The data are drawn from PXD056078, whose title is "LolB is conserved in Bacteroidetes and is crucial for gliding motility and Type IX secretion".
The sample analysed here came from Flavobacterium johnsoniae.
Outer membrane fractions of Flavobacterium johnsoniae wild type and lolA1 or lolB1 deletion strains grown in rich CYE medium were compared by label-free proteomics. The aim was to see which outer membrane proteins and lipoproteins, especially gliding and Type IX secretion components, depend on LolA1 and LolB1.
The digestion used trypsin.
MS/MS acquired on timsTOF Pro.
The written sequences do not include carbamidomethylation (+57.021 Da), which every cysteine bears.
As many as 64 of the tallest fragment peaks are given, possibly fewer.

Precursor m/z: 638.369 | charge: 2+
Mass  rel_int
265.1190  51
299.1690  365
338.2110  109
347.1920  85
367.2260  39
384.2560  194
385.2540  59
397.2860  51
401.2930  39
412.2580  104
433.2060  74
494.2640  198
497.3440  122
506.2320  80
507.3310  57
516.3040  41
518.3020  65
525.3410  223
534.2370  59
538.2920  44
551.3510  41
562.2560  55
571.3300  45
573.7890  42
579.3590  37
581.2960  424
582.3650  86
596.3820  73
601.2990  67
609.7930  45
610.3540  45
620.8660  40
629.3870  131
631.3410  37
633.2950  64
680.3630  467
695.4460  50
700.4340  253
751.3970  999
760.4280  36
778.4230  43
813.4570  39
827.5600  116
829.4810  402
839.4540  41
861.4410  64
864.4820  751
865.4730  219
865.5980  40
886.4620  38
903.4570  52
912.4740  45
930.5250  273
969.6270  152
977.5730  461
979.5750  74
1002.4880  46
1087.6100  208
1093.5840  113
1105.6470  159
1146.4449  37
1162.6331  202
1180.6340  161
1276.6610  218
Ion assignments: 299.1690 (b3), 347.1920 (y3), 412.2580 (b4), 494.2640 (y4), 497.3440 (a5), 507.3310 (b5-H2O), 525.3410 (b5), 579.3590 (b6-NH3), 581.2960 (y5), 596.3820 (b6), 680.3630 (y6), 695.4460 (b7), 751.3970 (y7), 864.4820 (y8), 977.5730 (y9), 1087.6100 (y10-H2O), 1105.6470 (y10), 1162.6331 (y11)
Peptide candidates: {"LGQLLAVSFAEK": "99%"}
PTMs: none; Chemical formula: C59H98N14O17; Calculated mass: 1274.7234 Da; Source protein: ArsR family transcriptional regulator (Fjoh_4694, A5FAS5); Protein's organism: Flavobacterium johnsoniae; Order not shown by the fragments: A10-K12